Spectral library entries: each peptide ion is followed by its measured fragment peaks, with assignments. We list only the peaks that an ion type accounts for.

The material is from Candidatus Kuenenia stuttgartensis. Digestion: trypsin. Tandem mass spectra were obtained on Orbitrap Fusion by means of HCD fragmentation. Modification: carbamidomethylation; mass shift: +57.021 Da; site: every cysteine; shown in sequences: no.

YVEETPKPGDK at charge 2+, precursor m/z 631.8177
136.076 40 imm Y
235.145 100 a2
263.140 42 b2
416.216 48 y4
491.748 26 y9-H2O^2
641.365 52 y6
742.413 22 y7
871.458 21 y8
982.490 19 y9-H2O
1000.499 79 y9
Estimated confidence: 99%